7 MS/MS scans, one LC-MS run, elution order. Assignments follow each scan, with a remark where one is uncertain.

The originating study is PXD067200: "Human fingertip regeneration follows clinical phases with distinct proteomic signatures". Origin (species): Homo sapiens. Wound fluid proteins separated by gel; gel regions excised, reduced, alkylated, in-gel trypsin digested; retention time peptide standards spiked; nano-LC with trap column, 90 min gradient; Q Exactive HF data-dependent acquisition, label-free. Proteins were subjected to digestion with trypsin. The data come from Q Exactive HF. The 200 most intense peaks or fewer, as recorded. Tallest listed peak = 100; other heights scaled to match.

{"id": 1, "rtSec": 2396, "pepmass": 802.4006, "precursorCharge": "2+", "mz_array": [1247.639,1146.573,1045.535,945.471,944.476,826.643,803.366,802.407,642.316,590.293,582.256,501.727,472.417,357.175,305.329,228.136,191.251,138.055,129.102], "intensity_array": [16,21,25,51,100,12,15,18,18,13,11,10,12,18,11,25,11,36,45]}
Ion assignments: 590.293 -> y5; 944.476 -> y8 +PSK[Acetyl]; 1045.535 -> y9 +T; 1146.573 -> y10 +T; 1247.639 -> y11 +T; 228.136 -> b3 +AGV; 357.175 -> b4 +E; 129.102 -> y1-H2O; 642.316 -> b7-H2O; 802.407 -> precursor(2+); 945.471 -> y8 isotope
First choice: AGVETTTPSK[Acetyl]QSNNK (less likely, 35%)

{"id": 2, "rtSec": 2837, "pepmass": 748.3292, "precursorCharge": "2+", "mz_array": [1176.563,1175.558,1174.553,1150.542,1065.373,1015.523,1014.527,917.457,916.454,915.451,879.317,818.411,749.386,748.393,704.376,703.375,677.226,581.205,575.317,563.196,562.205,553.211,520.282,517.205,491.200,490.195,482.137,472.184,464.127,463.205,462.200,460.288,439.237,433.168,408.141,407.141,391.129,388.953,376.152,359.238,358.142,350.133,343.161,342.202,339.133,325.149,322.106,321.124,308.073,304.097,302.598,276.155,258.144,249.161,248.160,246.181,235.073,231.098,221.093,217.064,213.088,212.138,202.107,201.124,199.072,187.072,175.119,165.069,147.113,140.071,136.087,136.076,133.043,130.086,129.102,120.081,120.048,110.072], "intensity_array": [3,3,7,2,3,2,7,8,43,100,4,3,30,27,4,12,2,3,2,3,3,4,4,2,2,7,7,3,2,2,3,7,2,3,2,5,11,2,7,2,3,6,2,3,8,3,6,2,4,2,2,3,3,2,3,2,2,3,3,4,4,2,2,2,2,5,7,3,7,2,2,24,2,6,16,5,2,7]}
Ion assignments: 175.119 -> y1 +R; 359.238 -> y3 +AI; 460.288 -> y4 +T; 575.317 -> y5 +D; 703.375 -> y6 +Q; 818.411 -> y7 +D; 915.451 -> y8 +P; 1014.527 -> y9 +V; 1174.553 -> y10 +C[Carbamidomethyl]; 322.106 -> b3 +SSM[Oxidation]; 482.137 -> b4 +C[Carbamidomethyl]; 581.205 -> b5 +V; 304.097 -> b3-H2O; 464.127 -> b4-H2O; 517.205 -> b5-CH4SO; 563.196 -> b5-H2O; 553.211 -> a5; 213.088 -> int. PD; 217.064 -> int. SM[Oxidation]-H2O; 235.073 -> int. SM[Oxidation]; 308.073 -> int. M[Oxidation]C[Carbamidomethyl]; 407.141 -> int. M[Oxidation]C[Carbamidomethyl]V; 472.184 -> int. C[Carbamidomethyl]VPD; 133.043 -> imm C(cam); 408.141 -> int. M[Oxidation]C[Carbamidomethyl]V isotope; 704.376 -> y6 isotope; 916.454 -> y8 isotope; 917.457 -> y8 2nd isotope; 1015.523 -> y9 isotope; 1175.558 -> y10 isotope; 1176.563 -> y10 2nd isotope
First choice: SSM[Oxidation]C[Carbamidomethyl]VPDQDTAIR (almost certain, 99%)

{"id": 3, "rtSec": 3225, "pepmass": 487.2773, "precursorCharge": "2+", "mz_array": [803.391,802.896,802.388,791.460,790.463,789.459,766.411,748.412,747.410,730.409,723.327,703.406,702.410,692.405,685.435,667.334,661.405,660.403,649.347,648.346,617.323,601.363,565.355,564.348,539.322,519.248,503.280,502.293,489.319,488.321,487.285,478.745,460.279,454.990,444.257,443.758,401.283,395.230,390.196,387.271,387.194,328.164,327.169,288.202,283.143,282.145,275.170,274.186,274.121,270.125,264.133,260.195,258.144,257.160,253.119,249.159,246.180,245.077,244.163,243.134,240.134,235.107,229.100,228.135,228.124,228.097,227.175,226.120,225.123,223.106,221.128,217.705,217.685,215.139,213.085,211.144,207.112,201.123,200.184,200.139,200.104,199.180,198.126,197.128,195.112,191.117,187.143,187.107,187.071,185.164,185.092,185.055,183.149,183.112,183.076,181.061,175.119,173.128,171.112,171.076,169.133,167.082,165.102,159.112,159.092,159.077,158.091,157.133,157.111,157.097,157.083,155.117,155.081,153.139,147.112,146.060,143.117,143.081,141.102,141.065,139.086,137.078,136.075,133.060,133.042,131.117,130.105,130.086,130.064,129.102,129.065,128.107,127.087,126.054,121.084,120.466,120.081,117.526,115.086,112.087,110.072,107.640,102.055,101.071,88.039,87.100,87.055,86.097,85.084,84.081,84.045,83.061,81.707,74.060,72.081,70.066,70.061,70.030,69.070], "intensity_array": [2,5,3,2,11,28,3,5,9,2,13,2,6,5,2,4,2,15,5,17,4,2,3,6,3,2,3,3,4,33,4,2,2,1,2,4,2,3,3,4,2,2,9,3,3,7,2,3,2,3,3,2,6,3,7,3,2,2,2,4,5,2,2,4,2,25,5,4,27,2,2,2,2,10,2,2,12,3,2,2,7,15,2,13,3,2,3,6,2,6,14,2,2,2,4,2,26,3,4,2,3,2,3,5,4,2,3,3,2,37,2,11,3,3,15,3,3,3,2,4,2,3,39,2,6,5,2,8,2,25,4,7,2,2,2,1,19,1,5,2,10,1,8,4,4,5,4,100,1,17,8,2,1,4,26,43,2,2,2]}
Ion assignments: 175.119 -> y1 +R; 288.202 -> y2 +L; 401.283 -> y3 +L; 564.348 -> y4 +Y; 692.405 -> y5 +Q; 789.459 -> y6 +P; 395.230 -> y6(2+); 443.758 -> y7(2+) +P; 185.092 -> b2 +SP; 282.145 -> b3 +P; 158.091 -> y1-NH3; 167.082 -> b2-H2O; 264.133 -> b3-H2O; 157.097 -> a2; 70.066 -> imm P; 84.045 -> imm Q-NH3; 86.097 -> imm L/I; 101.071 -> imm Q; 112.087 -> imm R-NH3; 136.075 -> imm Y; 87.100 -> imm L/I isotope; 137.078 -> imm Y isotope; 444.257 -> y7(2+) isotope; 565.355 -> y4 isotope; 790.463 -> y6 isotope; 791.460 -> y6 2nd isotope
First choice: SPPQYLLR (more likely than not, 70%)

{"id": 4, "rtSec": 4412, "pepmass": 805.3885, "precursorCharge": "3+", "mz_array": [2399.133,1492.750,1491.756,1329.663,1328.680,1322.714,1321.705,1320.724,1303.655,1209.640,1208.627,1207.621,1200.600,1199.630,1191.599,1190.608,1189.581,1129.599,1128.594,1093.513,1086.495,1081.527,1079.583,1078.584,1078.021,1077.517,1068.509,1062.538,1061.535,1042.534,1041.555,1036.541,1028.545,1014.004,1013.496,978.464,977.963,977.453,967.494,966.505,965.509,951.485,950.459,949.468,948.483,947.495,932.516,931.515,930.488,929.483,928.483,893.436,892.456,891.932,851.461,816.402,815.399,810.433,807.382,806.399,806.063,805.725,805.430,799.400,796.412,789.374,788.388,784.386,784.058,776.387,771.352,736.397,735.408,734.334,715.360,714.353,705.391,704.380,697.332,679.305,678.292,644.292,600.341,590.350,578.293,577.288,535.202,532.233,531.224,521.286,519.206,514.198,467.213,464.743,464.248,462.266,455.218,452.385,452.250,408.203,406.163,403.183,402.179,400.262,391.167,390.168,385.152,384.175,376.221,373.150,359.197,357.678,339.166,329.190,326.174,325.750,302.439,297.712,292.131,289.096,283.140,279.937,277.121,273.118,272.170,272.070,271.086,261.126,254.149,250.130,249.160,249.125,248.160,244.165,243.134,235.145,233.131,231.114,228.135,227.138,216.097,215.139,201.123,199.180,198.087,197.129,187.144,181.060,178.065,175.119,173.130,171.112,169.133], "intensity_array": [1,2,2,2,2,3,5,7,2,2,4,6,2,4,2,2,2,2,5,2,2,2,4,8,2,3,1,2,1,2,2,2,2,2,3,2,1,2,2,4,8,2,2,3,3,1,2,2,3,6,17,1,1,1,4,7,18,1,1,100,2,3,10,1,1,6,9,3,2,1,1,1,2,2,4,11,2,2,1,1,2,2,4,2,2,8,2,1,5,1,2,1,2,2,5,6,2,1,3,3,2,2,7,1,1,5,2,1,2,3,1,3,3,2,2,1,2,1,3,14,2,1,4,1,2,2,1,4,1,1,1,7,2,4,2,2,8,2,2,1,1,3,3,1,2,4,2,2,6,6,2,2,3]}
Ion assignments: 175.119 -> y1 +R; 462.266 -> y4 +SSI; 577.288 -> y5 +D; 714.353 -> y6 +H; 357.678 -> y6(2+); 815.399 -> y7 +T; 408.203 -> y7(2+); 928.483 -> y8 +L; 464.743 -> y8(2+); 1041.555 -> y9 +I; 521.286 -> y9(2+); 1128.594 -> y10 +S; 1199.630 -> y11 +A; 1328.680 -> y12 +E; 1491.756 -> y13 +Y; 810.433 -> y14(2+) +K; 891.932 -> y15(2+) +M[Dioxidation]; 948.483 -> y16(2+) +I; 1077.517 -> y18(2+) +EE; 261.126 -> b2 +M[Oxidation]L; 390.168 -> b3 +E; 519.206 -> b4 +E; 1086.495 -> b8; 697.332 -> y6-NH3; 1068.509 -> y18-H2O(2+); 197.129 -> b2-CH4SO; 678.292 -> b11-H2O(2+); 233.131 -> a2; 784.058 -> precursor-CH4SO(3+); 799.400 -> precursor-H2O(3+); 403.183 -> int. DSSI; 406.163 -> int. EIM[Dioxidation]; 535.202 -> int. EEIM[Dioxidation]; 578.293 -> y5 isotope; 715.360 -> y6 isotope; 784.386 -> precursor-CH4SO(3+) isotope; 816.402 -> y7 isotope; 929.483 -> y8 isotope; 930.488 -> y8 2nd isotope; 1078.021 -> y18(2+) isotope; 1129.599 -> y10 isotope; 1492.750 -> y13 isotope
First choice: M[Oxidation]LEEIM[Dioxidation]KYEASILTHDSSIR (highly likely, 90%)

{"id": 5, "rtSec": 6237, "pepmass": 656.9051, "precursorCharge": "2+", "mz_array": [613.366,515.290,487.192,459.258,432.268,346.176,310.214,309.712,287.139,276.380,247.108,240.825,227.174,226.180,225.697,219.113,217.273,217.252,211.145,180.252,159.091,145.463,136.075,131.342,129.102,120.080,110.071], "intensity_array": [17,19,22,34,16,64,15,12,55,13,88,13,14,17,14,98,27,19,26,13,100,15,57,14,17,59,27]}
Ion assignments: 613.366 -> y5; 247.108 -> b2 +[Delta:H(2)C(2)]-GY; 346.176 -> b3 +V; 459.258 -> b4 +I; 219.113 -> a2; 211.145 -> int. PL; 227.174 -> int. II; 310.214 -> int. PLV; 136.075 -> imm Y; 159.091 -> imm W
First choice: [Delta:H(2)C(2)]-GYVIIKPLVWV (about even, 40%)

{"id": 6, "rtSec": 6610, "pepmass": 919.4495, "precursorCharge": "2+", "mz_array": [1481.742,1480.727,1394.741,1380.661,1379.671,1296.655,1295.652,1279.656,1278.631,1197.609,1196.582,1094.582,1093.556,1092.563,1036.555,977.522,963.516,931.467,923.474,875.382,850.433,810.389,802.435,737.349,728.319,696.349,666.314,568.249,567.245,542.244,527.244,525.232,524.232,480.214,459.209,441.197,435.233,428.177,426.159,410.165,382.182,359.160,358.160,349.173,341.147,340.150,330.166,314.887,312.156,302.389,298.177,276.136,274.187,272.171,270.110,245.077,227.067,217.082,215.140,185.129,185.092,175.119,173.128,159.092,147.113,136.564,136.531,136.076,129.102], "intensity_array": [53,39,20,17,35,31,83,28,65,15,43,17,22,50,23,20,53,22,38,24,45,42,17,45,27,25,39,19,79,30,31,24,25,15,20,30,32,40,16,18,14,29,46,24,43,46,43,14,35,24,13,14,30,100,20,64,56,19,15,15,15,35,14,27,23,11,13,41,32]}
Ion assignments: 147.113 -> y1 +K; 349.173 -> y3 +SD; 480.214 -> y4 +M; 567.245 -> y5 +S; 666.314 -> y6 +V; 737.349 -> y7 +A; 850.433 -> y8 +L; 963.516 -> y9 +I; 1092.563 -> y10 +E; 1278.631 -> y11 +W; 1379.671 -> y12 +T; 1480.727 -> y13 +T; 245.077 -> b2 +[Acetyl]-DS; 358.160 -> b3 +I; 459.209 -> b4 +T; 875.382 -> b7 +TWE; 129.102 -> y1-H2O; 227.067 -> b2-H2O; 340.150 -> b3-H2O; 441.197 -> b4-H2O; 542.244 -> b5-H2O; 728.319 -> b6-H2O; 217.082 -> a2; 330.166 -> a3; 185.129 -> int. LA; 215.140 -> int. IT; 159.092 -> imm W; 568.249 -> y5 isotope; 1481.742 -> y13 isotope
First choice: [Acetyl]-DSITTWEILAVSMSDK (highly likely, 85%)

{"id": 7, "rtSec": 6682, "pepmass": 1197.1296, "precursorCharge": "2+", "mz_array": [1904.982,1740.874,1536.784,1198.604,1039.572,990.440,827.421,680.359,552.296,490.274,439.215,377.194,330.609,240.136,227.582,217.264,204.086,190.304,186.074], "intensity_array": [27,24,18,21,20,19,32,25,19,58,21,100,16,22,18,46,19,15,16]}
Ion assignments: 439.215 -> y3 +YEK; 552.296 -> y4 +L; 680.359 -> y5 +Q; 827.421 -> y6 +F; 1039.572 -> y8 +VI; 1740.874 -> y15; 240.136 -> b2 +[Delta:H(2)C(2)]-VN; 377.194 -> b3 +H; 490.274 -> b4 +L
First choice: [Delta:H(2)C(2)]-VNHLYSDLSDALVIFQLYEK (about even, 40%)